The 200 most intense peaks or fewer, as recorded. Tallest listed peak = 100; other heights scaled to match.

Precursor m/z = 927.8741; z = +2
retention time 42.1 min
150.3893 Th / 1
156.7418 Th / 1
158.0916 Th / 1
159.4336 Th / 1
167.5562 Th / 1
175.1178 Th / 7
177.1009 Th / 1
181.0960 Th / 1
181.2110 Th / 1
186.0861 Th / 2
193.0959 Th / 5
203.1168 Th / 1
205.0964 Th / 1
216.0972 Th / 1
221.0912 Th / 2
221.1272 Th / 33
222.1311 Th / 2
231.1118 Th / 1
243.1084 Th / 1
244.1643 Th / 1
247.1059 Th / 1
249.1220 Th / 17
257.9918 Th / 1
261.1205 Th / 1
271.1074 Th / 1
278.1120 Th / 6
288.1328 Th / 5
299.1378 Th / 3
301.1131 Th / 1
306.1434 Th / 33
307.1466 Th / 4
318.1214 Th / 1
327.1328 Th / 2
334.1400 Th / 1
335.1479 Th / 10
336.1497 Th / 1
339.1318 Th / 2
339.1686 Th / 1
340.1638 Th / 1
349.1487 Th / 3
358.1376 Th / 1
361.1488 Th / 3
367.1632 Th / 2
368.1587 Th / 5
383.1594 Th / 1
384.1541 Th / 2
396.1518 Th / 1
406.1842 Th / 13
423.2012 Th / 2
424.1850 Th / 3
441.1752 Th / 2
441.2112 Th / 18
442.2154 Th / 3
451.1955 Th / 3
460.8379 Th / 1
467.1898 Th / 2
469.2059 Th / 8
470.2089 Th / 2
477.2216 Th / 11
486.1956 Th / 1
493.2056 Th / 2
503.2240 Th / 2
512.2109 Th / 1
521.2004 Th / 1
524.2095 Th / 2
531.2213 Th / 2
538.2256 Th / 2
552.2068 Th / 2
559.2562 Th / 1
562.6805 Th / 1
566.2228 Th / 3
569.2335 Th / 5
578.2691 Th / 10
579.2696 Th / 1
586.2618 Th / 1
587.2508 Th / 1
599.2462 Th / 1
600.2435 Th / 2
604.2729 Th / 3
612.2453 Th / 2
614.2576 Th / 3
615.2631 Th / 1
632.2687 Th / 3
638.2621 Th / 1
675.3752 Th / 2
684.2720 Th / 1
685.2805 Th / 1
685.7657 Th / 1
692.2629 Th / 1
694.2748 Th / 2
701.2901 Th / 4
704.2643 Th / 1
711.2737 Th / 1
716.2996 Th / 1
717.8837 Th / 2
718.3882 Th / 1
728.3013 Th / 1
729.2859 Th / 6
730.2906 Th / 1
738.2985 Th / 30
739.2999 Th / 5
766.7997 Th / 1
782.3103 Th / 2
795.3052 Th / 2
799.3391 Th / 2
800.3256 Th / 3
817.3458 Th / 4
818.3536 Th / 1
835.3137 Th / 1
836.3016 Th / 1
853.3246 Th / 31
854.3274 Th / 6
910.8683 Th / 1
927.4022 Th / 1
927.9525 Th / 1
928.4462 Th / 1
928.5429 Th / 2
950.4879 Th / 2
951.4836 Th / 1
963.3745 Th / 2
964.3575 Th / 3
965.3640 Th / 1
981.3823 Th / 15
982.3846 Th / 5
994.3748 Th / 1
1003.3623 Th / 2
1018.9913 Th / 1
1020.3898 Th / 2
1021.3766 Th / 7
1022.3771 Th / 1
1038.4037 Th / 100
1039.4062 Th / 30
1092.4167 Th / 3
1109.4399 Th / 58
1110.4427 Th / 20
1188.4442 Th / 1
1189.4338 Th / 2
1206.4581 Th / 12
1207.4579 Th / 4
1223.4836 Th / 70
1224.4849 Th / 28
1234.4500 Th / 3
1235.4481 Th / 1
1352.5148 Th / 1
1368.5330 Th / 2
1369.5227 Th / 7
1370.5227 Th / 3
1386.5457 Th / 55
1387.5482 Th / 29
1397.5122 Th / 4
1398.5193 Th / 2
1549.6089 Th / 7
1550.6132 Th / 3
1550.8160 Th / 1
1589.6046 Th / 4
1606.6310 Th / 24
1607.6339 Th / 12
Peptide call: TFGYYNAGQDC(cam)TAAC(cam)R - 99%
Mods: carbamidomethylation on C11 and carbamidomethylation on C15; Theoretical neutral mass: 1853.7461 Da; Error: -6.7 ppm; Share of listed intensity explained: 88%; Bond coverage: 14 of 15; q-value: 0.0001; Order not fixed by the main ion series: T1-F2
Peak labels: 158.0916 -> y1-NH3, 175.1178 -> y1, 177.1009 -> internal FG-CO, 186.0861 -> internal NA, 193.0959 -> internal GY-CO, 205.0964 -> internal FG, 221.0912 -> internal GY, 221.1272 -> a2, 222.1311 -> a2 isotope, 231.1118 -> b2-H2O, 243.1084 -> internal NAG, 249.1220 -> b2, 278.1120 -> internal YN, 288.1328 -> b3-H2O, 299.1378 -> internal YY-CO, 301.1131 -> internal GQD, 306.1434 -> b3, 307.1466 -> b3 isotope, 318.1214 -> y2-NH3, 327.1328 -> internal YY, 335.1479 -> y2, 336.1497 -> y2 isotope, 349.1487 -> internal YNA, 368.1587 -> internal FGY, 384.1541 -> internal GYY, 406.1842 -> y3, 441.1752 -> internal YYN, 441.2112 -> a4, 442.2154 -> a4 isotope, 451.1955 -> b4-H2O, 469.2059 -> b4, 470.2089 -> b4 isotope, 477.2216 -> y4, 512.2109 -> internal YYNA, 531.2213 -> internal FGYY, 578.2691 -> y5, 579.2696 -> y5 isotope, 604.2729 -> a5, 612.2453 -> y11++, 614.2576 -> b5-H2O, 615.2631 -> b5-H2O isotope, 632.2687 -> b5, 728.3013 -> b6-H2O, 729.2859 -> b6-NH3, 730.2906 -> b6-NH3 isotope, 738.2985 -> y6, 739.2999 -> y6 isotope, 766.7997 -> y13-NH3++, 795.3052 -> y14-NH3++, 799.3391 -> b7-H2O, 800.3256 -> b7-NH3, 817.3458 -> b7, 818.3536 -> b7 isotope, 835.3137 -> y7-H2O, 836.3016 -> y7-NH3, 853.3246 -> y7, 854.3274 -> y7 isotope, 963.3745 -> y8-H2O, 964.3575 -> y8-NH3, 965.3640 -> y8-NH3 isotope, 981.3823 -> y8, 982.3846 -> y8 isotope, 1020.3898 -> y9-H2O, 1021.3766 -> y9-NH3, 1022.3771 -> y9-NH3 isotope, 1038.4037 -> y9, 1039.4062 -> y9 isotope, 1092.4167 -> y10-NH3, 1109.4399 -> y10, 1110.4427 -> y10 isotope, 1206.4581 -> y11-NH3, 1207.4579 -> y11-NH3 isotope, 1223.4836 -> y11, 1224.4849 -> y11 isotope, 1368.5330 -> y12-H2O, 1369.5227 -> y12-NH3, 1370.5227 -> y12-NH3 isotope, 1386.5457 -> y12, 1387.5482 -> y12 isotope, 1549.6089 -> y13, 1550.6132 -> y13 isotope, 1589.6046 -> y14-NH3, 1606.6310 -> y14, 1607.6339 -> y14 isotope

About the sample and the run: For digestion, trypsin was used. The instrument was Orbitrap Fusion Lumos, and the fragmentation method was HCD.